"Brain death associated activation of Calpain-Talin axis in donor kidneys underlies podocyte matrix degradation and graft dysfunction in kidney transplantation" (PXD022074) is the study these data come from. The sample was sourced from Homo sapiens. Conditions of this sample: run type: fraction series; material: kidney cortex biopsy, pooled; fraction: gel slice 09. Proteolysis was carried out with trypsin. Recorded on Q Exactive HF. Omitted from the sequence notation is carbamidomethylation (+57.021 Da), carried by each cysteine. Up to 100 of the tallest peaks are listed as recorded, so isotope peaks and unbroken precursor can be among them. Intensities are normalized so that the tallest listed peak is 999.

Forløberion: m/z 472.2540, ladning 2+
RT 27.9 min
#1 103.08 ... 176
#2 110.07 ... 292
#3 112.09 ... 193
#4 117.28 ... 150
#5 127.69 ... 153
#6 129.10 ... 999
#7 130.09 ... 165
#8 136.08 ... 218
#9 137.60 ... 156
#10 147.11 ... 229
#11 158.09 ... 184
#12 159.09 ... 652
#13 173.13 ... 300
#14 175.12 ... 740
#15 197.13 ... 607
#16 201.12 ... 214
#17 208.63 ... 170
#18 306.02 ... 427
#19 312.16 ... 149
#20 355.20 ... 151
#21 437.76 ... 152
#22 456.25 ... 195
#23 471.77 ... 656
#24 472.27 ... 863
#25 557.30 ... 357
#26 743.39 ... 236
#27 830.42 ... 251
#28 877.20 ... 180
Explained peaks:
- 147.11: y1
- 355.20: y3
- 456.25: y4
- 557.30: y5
- 743.39: y6
- 830.42: y7
- 201.12: b2
- 129.10: y1-H2O
- 130.09: y1-NH3
- 173.13: a2
- 110.07: imm(H)
- 159.09: imm(W)
Assignment: LSWTTHAK (prob. 99%)
PTMs: none
Calculated mass: 942.4923 Da
Mass error: +1.2 ppm
Cleavages seen: 6 of 7
Protein match: Mitofusin-1 (MFN1, Q8IWA4)
Location: 631-638
Protein's organism: Homo sapiens